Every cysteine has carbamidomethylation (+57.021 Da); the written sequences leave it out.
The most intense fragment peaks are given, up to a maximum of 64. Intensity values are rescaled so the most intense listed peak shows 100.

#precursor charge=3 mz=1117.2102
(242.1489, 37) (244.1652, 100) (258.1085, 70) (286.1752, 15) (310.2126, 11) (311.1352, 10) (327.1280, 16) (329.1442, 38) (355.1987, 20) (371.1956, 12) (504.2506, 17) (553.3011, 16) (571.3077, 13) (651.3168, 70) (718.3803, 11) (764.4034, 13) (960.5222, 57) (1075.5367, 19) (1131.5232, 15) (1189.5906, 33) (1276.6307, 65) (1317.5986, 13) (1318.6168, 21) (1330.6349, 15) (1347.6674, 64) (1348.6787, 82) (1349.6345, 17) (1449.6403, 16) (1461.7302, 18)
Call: VVSPSTPNDAYWMIQEAIASNDPVIFMEPK (prob. 0.90)
PTMs: none | Chemical formula: C151H229N35O47S2 | Mass error: +1.2 ppm | Share of listed intensity explained: 89% | Observed mass: 3348.609 Da
Peak identities:
- y2, 244.1652
- y12 M+1, 1348.6787
- int QE, 258.1085
- y5, 651.3168
- y11, 1276.6307
- y12, 1347.6674
- y8, 960.5222
- int QEA, 329.1442
- int IQ, 242.1489
- y10, 1189.5906
- y3-H2O, 355.1987
- y9, 1075.5367
- y4, 504.2506
- int PND, 327.1280
- b6-H2O, 553.3011
- b3, 286.1752
- b11, 1131.5232
- y12-NH3, 1330.6349
- b12, 1317.5986
- b6, 571.3077
- y6, 764.4034
- int PVI, 310.2126
- int QEA-H2O, 311.1352

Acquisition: The specimen is from Microbacterium sp. Recorded for this sample: strain: HG3. Digestion: trypsin. Tandem mass spectra were obtained on Q Exactive HF.